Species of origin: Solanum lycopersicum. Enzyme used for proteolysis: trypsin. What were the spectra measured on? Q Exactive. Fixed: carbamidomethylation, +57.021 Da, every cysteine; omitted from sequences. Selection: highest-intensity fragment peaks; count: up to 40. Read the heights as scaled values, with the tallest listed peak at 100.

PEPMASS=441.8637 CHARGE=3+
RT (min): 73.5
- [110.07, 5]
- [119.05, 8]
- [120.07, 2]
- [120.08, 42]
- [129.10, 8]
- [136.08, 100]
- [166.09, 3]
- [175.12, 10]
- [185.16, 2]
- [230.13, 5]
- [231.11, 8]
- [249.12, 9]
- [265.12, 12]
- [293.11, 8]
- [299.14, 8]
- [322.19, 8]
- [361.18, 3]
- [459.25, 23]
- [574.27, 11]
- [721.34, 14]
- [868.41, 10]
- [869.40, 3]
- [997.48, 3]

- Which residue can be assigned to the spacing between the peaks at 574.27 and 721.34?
  Gap of 147.07 observed, consistent with residue mass 147.07 for phenylalanine (F).

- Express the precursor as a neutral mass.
  It comes to 1322.569 Da, via (m/z − 1.00728) × 3.

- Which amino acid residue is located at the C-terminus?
  R, that is, arginine.

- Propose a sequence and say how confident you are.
  YYEFFDHFR
Certainty: confident, 98%

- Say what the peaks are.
  - y_1, 175.12
- y_2, 322.19
- y_3, 459.25
- y_3 2+, 230.13
- y_4, 574.27
- y_5, 721.34
- y_5 2+, 361.18
- y_6, 868.41
- a_2, 299.14
- int YE-CO, 265.12
- int YE, 293.11
- immonium H, 110.07
- immonium F, 120.08
- immonium Y, 136.08

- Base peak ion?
  The ion immonium Y accounts for m/z 136.08: the immonium ion of tyrosine.